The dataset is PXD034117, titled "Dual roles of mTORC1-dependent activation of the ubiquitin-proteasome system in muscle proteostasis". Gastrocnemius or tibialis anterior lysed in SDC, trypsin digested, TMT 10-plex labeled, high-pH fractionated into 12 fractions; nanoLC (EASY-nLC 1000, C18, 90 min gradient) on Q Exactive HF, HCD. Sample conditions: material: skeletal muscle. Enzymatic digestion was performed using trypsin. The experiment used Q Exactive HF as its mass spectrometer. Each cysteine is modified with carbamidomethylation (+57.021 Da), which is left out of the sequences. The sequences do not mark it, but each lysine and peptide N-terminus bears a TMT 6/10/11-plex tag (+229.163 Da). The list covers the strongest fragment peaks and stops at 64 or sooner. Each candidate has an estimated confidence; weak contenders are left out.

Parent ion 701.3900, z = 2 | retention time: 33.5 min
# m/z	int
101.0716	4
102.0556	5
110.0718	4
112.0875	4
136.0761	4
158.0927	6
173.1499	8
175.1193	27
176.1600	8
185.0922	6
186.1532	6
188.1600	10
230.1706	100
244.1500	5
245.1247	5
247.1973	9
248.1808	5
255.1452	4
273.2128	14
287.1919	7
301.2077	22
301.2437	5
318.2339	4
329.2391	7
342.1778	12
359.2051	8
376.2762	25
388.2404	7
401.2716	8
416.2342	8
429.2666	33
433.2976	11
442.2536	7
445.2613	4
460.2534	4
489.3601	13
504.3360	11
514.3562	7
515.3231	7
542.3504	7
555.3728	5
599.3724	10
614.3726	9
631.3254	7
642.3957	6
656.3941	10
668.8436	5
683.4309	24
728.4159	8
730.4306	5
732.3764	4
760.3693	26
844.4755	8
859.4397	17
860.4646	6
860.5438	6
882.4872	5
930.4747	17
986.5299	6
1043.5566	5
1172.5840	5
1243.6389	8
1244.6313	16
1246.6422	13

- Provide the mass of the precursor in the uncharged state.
  1400.765 Da. Working: subtract the proton mass 1.00728 from the m/z, then multiply by 2.

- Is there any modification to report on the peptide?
  Negative.

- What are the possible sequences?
  1) GESQEVALPSR, high, 90%

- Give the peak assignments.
  101.0716 [imm(Q)]; 102.0556 [imm(E)]; 112.0875 [imm(R-NH3)]; 158.0927 [y1-NH3]; 175.1193 [y1]; 230.1706 [whole tag]; 245.1247 [y2-NH3]; 287.1919 [b1]; 342.1778 [y3-NH3]; 359.2051 [y3]; 388.2404 [a2]; 416.2342 [b2]; 631.3254 [b4]; 642.3957 [y6]; 732.3764 [a5]; 760.3693 [b5]; 859.4397 [b6]; 930.4747 [b7]; 986.5299 [y9]; 1043.5566 [b8]

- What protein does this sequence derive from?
  AHNAK nucleoprotein 2 (Ahnak2, A0A7N9VR94), residues 3200 to 3210.

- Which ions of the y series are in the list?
  y1, y3, y6 and y9.